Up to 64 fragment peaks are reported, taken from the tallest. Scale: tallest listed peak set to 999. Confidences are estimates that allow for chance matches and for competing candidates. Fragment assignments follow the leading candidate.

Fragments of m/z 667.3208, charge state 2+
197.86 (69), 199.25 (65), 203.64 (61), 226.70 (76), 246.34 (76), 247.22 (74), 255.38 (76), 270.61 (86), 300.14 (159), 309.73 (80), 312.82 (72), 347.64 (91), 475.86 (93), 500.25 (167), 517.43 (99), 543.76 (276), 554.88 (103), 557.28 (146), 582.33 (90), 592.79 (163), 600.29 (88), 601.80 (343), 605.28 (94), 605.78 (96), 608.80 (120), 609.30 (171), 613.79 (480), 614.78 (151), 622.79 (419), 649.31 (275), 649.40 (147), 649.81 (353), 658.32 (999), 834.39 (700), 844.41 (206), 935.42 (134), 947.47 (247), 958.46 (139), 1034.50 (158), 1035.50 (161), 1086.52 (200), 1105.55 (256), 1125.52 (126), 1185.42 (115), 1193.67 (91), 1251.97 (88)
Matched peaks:
- 658.32: prec-H2O++
- 834.39: y_8
- 613.79: b_12-H2O++
- 622.79: b_12++
- 601.80: y_12++
- 543.76: b_10++
- 1105.55: y_11
- 947.47: y_9
- 844.41: b_8
- 1086.52: b_10
- 500.25: b_5
- 592.79: y_12-H2O++
- 1035.50: y_10 isotope
- 300.14: b_3
- 1034.50: y_10
- 557.28: b_6
- 958.46: b_9
- 1125.52: b_11-H2O
- 582.33: PASLGR internal
Putative peptide: MPASLGRMNQGTA
Match confidence: firm, 99%
Lower-ranked matches: none in contention
Mods: none | Formula: C53H92N18O18S2 | Monoisotopic mass: 1332.6278 Da | Share of listed intensity explained: 64% | Backbone bonds with an ion: 10 of 12 | From protein: Matrin-3 (MATR3, P43243) | Organism: Homo sapiens | Precursor neutral mass: 1332.627 Da

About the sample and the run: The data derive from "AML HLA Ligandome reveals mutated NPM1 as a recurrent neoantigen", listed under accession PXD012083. The sample was sourced from Homo sapiens. The sample: material: peripheral blood mononuclear cells; clinical group: acute myeloid leukemia; extract: HLA-bound peptides (immunoprecipitation). No enzymatic digestion preceded the measurement of these peptides. Fragmentation by CID.